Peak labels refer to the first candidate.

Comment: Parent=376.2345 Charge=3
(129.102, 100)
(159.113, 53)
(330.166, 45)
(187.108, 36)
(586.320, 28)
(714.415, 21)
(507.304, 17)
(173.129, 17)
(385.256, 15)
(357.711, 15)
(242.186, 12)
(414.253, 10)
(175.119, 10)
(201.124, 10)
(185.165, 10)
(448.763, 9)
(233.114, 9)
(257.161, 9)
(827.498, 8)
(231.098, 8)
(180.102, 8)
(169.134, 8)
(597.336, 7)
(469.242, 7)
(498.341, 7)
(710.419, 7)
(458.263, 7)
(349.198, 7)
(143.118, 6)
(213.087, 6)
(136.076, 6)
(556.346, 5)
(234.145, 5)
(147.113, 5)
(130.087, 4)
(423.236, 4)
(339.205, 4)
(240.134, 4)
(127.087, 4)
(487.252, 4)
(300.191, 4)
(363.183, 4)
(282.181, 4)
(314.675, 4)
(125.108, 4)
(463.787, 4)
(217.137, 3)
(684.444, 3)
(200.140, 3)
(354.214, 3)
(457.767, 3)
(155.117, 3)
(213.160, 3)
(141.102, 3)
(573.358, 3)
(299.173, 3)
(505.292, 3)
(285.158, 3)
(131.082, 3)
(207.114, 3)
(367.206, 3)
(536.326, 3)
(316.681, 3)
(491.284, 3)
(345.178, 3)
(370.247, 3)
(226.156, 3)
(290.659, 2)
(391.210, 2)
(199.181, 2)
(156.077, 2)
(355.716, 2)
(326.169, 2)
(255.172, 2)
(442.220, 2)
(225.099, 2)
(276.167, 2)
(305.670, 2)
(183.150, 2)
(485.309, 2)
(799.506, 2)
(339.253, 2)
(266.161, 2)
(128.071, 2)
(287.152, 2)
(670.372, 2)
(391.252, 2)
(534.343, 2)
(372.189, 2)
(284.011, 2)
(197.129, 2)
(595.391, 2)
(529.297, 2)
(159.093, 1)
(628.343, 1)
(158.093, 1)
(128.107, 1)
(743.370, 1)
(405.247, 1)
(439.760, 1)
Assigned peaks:
- 233.114: y(2)
- 330.166: y(3)
- 458.263: y(4)
- 529.297: y(5)
- 586.320: y(6)
- 714.415: y(7)
- 357.711: y(7)^2
- 827.498: y(8)
- 414.253: y(8)^2
- 463.787: y(9)^2
- 507.304: y(10)^2
- 201.124: b(2)
- 300.191: b(3)
- 349.198: y(7)-NH3^2
- 405.247: y(8)-H2O^2
- 282.181: b(3)-H2O
- 173.129: a(2)
- 257.161: int. KGA
- 354.214: int. GAKP
- 370.247: int. LKGA
- 385.256: int. KGAK
Sequences that fit:
* LSVLKGAKPDV	confident, 99%
Modified residues: none
Formula: C51H91N13O15
Calculated mass: 1125.6758 Da
Intensity explained: 34%
Backbone bonds with an ion: 9 of 10
Source protein: Lens fiber major intrinsic protein (MIP, P30301)
Species: Homo sapiens
Peptide ends: one end was not made by the enzyme
Order not fixed by the main ion series: D10-V11

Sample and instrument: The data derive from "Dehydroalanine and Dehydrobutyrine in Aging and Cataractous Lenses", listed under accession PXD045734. The sample analysed here came from Homo sapiens. Conditions of this sample: material: lens fiber cells; extract: urea-insoluble fraction; lens region: cortex. The protease used was trypsin. Measured on Q Exactive (HCD).